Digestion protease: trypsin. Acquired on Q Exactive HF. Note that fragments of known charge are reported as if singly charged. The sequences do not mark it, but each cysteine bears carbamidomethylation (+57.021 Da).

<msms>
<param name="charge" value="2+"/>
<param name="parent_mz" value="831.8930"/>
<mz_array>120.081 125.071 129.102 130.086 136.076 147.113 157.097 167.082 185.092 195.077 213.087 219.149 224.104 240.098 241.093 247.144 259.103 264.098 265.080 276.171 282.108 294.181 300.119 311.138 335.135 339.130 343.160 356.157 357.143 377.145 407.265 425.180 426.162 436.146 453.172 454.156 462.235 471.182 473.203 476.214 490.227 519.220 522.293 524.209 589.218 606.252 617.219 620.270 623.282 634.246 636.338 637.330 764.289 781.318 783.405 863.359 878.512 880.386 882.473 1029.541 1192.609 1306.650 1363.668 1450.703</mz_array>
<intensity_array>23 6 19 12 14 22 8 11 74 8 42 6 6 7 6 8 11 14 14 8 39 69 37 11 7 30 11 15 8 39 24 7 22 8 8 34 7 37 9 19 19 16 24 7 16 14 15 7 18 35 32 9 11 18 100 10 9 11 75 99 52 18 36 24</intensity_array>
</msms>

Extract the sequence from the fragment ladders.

A precursor at m/z 831.8930 with charge 2+ means a neutral mass of 1661.771 Da.

Take water plus a proton (19.018) as the start and read the y series from the C-terminus:
y1 147.113: +128.095 = K
y2 294.181: +147.068 = F
y3 407.265: +113.084 = L/I
y4 522.293: +115.028 = D
y5 636.338: +114.045 = N
y6 783.405: +147.067 = F
y7 882.473: +99.068 = V
y8 1029.541: +147.068 = F
y9 1192.609: +163.068 = Y
y10 1306.650: +114.041 = N
y11 1363.668: +57.018 = G
y12 1450.703: +87.035 = S
Mass difference, last y ion to MH+: 212.08 = a gap that could be D + P

Start at 1.007 (a proton) and follow the b series from the N-terminus:
b2 213.087: +212.080 = a gap that could be D + P
b3 300.119: +87.032 = S
b4 357.143: +57.024 = G
b5 471.182: +114.039 = N
b6 634.246: +163.064 = Y
b7 781.318: +147.072 = F
b8 880.386: +99.068 = V

Result: [gap 212.080]SGNYFVFNDLFK, incomplete where a mass is shown. Any L could be I.

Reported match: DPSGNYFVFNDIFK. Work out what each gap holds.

212.080: DP, 212.080 by calculation
Total: 1661.773 Da calculated, 1661.771 Da from the precursor.

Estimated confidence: 99%
Annotation:
120.081: imm(F)
129.102: y(1)-H2O
130.086: y(1)-NH3
136.076: imm(Y)
147.113: y(1)
185.092: a(2)
195.077: b(2)-H2O
213.087: b(2)
219.149: internal FV-CO
241.093: internal SGN-H2O
247.144: internal FV
259.103: internal SGN
276.171: y(2)-H2O
282.108: b(3)-H2O
294.181: y(2)
300.119: b(3)
311.138: internal YF
335.135: internal GNY
339.130: b(4)-H2O
343.160: internal NDI
356.157: internal PSGN
357.143: b(4)
377.145: internal FND
407.265: y(3)
425.180: internal NYF
453.172: b(5)-H2O
454.156: b(5)-NH3
471.182: b(5)
476.214: internal VFND
490.227: internal FNDI
519.220: internal PSGNY
522.293: y(4)
606.252: a(6)
617.219: b(6)-NH3
634.246: b(6)
636.338: y(5)
764.289: b(7)-NH3
781.318: b(7)
783.405: y(6)
863.359: b(8)-NH3
880.386: b(8)
882.473: y(7)
1029.541: y(8)
1192.609: y(9)
1306.650: y(10)
1363.668: y(11)
1450.703: y(12)